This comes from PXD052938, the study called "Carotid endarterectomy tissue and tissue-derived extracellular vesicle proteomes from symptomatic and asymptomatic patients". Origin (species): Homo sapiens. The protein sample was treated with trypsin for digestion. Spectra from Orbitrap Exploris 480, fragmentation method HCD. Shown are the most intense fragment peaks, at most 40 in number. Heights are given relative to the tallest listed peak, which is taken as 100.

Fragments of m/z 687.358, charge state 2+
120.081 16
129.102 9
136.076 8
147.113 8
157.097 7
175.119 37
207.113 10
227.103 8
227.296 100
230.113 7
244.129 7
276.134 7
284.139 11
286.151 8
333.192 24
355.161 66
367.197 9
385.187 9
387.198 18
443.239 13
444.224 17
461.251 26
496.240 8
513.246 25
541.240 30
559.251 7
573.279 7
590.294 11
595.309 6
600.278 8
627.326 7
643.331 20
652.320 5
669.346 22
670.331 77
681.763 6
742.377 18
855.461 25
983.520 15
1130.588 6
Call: VGSFQLFVEGYK
P(correct): 0.99
Not ruled out: none close
Calculated monoisotopic mass: 1372.7027 Da
Explained intensity: 20%
Backbone bonds with an ion: 9 of 11
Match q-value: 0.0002
Protein match: Phosphatidylinositol 4-kinase type 2-alpha (PI4K2A, Q9BTU6)
Location: 257-268
Species: Homo sapiens
Peak annotations:
120.081 16 imm. F
129.102 9 a(2)
136.076 8 imm. Y
147.113 8 y(1)
157.097 7 b(2)
175.119 37 none
207.113 10 none
227.103 8 none
227.296 100 none
230.113 7 none
244.129 7 b(3)
276.134 7 none
284.139 11 none
286.151 8 none
333.192 24 none
355.161 66 none
367.197 9 y(3)
385.187 9 none
387.198 18 none
443.239 13 none
444.224 17 none
461.251 26 none
496.240 8 y(4)
513.246 25 none
541.240 30 none
559.251 7 none
573.279 7 none
590.294 11 none
595.309 6 y(5)
600.278 8 none
627.326 7 none
643.331 20 none
652.320 5 none
669.346 22 none
670.331 77 none
681.763 6 none
742.377 18 y(6)
855.461 25 y(7)
983.520 15 y(8)
1130.588 6 y(9)